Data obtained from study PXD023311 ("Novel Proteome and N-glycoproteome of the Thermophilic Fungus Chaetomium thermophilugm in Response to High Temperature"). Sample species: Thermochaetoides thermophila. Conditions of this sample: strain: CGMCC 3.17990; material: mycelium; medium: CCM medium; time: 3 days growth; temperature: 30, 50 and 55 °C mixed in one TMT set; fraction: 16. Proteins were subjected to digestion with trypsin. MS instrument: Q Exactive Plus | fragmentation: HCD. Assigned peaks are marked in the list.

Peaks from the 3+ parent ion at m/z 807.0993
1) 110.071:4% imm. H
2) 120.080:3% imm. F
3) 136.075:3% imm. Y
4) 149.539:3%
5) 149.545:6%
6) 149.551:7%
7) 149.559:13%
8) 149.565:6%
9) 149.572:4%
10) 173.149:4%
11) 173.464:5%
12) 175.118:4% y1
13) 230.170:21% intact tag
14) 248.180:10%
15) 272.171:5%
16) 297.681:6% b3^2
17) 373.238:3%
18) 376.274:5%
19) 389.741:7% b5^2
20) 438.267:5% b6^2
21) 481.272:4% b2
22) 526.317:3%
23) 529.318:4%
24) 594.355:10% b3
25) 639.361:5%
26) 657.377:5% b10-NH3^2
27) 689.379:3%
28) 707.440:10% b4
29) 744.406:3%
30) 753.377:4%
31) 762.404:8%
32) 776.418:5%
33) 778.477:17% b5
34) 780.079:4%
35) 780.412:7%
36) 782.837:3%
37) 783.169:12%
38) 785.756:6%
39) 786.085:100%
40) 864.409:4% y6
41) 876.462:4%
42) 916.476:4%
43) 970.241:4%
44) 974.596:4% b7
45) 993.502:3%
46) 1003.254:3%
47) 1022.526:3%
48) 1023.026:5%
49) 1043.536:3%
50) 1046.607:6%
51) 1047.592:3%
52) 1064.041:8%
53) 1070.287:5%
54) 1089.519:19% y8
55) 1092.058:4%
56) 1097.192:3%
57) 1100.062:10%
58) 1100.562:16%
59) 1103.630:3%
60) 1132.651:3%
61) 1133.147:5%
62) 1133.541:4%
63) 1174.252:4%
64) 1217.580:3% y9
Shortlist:
1. [TMT6plex]-HNLIAPVVEQPQYNAFH[Carbamidomethyl]R (0.70)
2. something unlisted (0.30)